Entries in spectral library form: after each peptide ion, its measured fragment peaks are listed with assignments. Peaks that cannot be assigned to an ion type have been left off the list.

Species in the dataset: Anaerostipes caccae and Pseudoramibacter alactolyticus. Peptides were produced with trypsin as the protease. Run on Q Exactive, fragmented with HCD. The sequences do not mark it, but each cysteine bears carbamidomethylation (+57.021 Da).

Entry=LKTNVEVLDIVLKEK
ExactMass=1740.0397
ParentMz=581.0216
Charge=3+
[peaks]
• 129.102 <999> <y1-H2O>
• 147.113 <124> <y1>
• 242.187 <231> <b2>
• 258.144 <110> <y2-H2O>
• 276.156 <109> <y2>
• 310.176 <76> <internal VEV-H2O>
• 315.166 <122> <internal TNV>
• 328.187 <132> <internal VEV>
• 404.251 <265> <y3>
• 441.272 <97> <internal VEVL>
• 506.792 <68> <b9++>
• 517.334 <386> <y4>
• 556.352 <76> <b5>
• 616.402 <538> <y5>
• 667.383 <113> <b6-H2O>
• 685.386 <252> <b6>
• 729.486 <244> <y6>
• 750.440 <128> <y13++>
• 750.944 <134> <y13++ M+1>
• 766.445 <71> <b7-H2O>
• 767.432 <82> <b7-NH3>
• 784.457 <367> <b7>
• 844.517 <543> <y7>
• 957.612 <278> <y8>
• 1012.573 <280> <b9>
• 1056.662 <158> <y9>
• 1185.712 <139> <y10>
Posterior probability: 99%

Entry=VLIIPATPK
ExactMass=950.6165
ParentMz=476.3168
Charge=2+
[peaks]
• 70.066 <152> <imm P>
• 72.081 <527> <imm V>
• 74.061 <67> <imm T>
• 84.081 <101> <imm K-NH3>
• 86.097 <999> <imm L/I>
• 129.102 <178> <y1-H2O>
• 147.113 <69> <y1>
• 185.165 <455> <a2>
• 199.180 <157> <internal LI-CO>
• 213.160 <468> <b2>
• 227.175 <82> <internal LI>
• 244.166 <236> <y2>
• 270.145 <126> <internal PAT>
• 326.243 <103> <b3>
• 345.214 <56> <y3>
• 395.268 <35> <internal IIPA>
• 495.290 <114> <y5-H2O>
• 513.302 <420> <y5>
• 626.383 <113> <y6>
• 739.473 <195> <y7>
Posterior probability: 99%

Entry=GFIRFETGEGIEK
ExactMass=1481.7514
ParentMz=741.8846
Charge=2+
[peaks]
• 102.055 <316> <imm E>
• 120.081 <276> <imm F>
• 129.102 <999> <y1-H2O>
• 130.087 <322> <y1-NH3>
• 143.118 <267> <internal GI-CO>
• 147.113 <655> <y1>
• 171.113 <142> <internal GI>
• 205.097 <158> <b2>
• 258.145 <669> <y2-H2O>
• 276.154 <326> <y2>
• 446.259 <213> <y4>
• 732.878 <326> <prec-H2O++>
• 733.367 <259> <y7>
• 1009.500 <153> <y9>
• 1037.497 <349> <b9>
• 1094.531 <808> <b10>
• 1179.618 <597> <a11>
• 1207.596 <343> <b11>
• 1336.628 <398> <b12>
Posterior probability: 99%

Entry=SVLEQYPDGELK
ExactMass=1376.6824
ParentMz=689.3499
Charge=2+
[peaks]
• 101.071 <208> <imm Q>
• 102.055 <118> <imm E>
• 129.102 <382> <y1-H2O>
• 130.086 <96> <y1-NH3>
• 136.076 <236> <imm Y>
• 147.113 <158> <y1>
• 159.113 <912> <a2>
• 169.098 <57> <b2-H2O>
• 187.108 <791> <b2>
• 213.087 <59> <internal PD>
• 215.138 <218> <internal LE-CO>
• 240.098 <79> <internal EQ-H2O>
• 243.133 <383> <internal LE>
• 258.107 <92> <internal EQ>
• 260.197 <145> <y2>
• 300.192 <268> <b3>
• 371.192 <190> <internal LEQ>
• 399.151 <230> <internal PDGE>
• 411.222 <59> <b4-H2O>
• 429.232 <97> <b4>
• 446.261 <295> <y4>
• 512.234 <95> <internal PDGEL>
• 640.326 <79> <y6-H2O>
• 658.340 <999> <y6>
• 821.404 <469> <y7>
• 932.439 <329> <b8>
• 949.464 <206> <y8>
• 1078.504 <340> <y9>
• 1191.597 <247> <y10>
Posterior probability: 99%